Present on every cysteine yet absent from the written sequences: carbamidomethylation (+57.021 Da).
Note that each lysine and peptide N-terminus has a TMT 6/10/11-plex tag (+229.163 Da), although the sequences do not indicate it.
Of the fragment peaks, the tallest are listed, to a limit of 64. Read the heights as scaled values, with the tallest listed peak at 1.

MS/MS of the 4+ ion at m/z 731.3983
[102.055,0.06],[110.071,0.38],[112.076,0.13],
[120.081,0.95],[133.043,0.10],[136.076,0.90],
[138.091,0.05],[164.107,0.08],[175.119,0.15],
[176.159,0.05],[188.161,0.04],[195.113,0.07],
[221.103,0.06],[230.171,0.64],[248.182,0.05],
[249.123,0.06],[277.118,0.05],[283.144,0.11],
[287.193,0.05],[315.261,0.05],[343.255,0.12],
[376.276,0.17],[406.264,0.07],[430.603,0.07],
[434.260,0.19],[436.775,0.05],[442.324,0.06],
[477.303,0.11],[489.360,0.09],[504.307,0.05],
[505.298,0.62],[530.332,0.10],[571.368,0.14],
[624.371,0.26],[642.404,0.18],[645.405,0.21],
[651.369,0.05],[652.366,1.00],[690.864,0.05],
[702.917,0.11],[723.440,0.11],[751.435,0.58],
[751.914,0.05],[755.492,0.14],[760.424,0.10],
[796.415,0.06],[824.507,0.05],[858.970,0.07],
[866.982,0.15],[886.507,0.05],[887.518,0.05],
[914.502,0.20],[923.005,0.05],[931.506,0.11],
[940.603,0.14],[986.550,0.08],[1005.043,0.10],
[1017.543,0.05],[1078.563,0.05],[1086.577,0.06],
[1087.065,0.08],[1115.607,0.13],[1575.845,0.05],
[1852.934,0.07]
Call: GFAFVYFENVDDAKEAKER
Estimated confidence: 99%
Next best: none
Precursor error: +3.7 ppm; Explained intensity: 69%; Bonds covered: 12 of 18; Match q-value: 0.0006; Observed mass: 2921.564 Da; Order not shown by the fragments: N9-V10, A13-E18
Peak identities:
[102.055,0.06] immonium E,[110.071,0.38] unknown,[112.076,0.13] unknown,
[120.081,0.95] immonium F,[133.043,0.10] unknown,[136.076,0.90] immonium Y,
[138.091,0.05] unknown,[164.107,0.08] unknown,[175.119,0.15] y1,
[176.159,0.05] unknown,[188.161,0.04] unknown,[195.113,0.07] unknown,
[221.103,0.06] unknown,[230.171,0.64] intact tag,[248.182,0.05] unknown,
[249.123,0.06] internal FE-CO,[277.118,0.05] internal FE,[283.144,0.11] unknown,
[287.193,0.05] b1,[315.261,0.05] unknown,[343.255,0.12] unknown,
[376.276,0.17] unknown,[406.264,0.07] a2,[430.603,0.07] y7+++,
[434.260,0.19] b2,[436.775,0.05] unknown,[442.324,0.06] unknown,
[477.303,0.11] a3,[489.360,0.09] unknown,[504.307,0.05] unknown,
[505.298,0.62] b3,[530.332,0.10] unknown,[571.368,0.14] unknown,
[624.371,0.26] a4,[642.404,0.18] unknown,[645.405,0.21] y7++,
[651.369,0.05] unknown,[652.366,1.00] b4,[690.864,0.05] unknown,
[702.917,0.11] y8++,[723.440,0.11] a5,[751.435,0.58] b5,
[751.914,0.05] y9-NH3++,[755.492,0.14] unknown,[760.424,0.10] y9++,
[796.415,0.06] unknown,[824.507,0.05] unknown,[858.970,0.07] unknown,
[866.982,0.15] y11++,[886.507,0.05] a6,[887.518,0.05] unknown,
[914.502,0.20] b6,[923.005,0.05] y12-NH3++,[931.506,0.11] y12++,
[940.603,0.14] unknown,[986.550,0.08] unknown,[1005.043,0.10] y13++,
[1017.543,0.05] unknown,[1078.563,0.05] unknown,[1086.577,0.06] y14++,
[1087.065,0.08] b15-H2O++,[1115.607,0.13] unknown,[1575.845,0.05] unknown,
[1852.934,0.07] unknown

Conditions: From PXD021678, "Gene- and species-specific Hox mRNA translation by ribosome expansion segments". This sample is of Mus musculus origin. The sample: strain: C3H/10T1/2; material: cell lysate; extract: 4xS1m aptamer RNA pulldown, RNase A eluate. The sample was digested using trypsin. Instrument: LTQ Orbitrap Elite (fragmentation by HCD).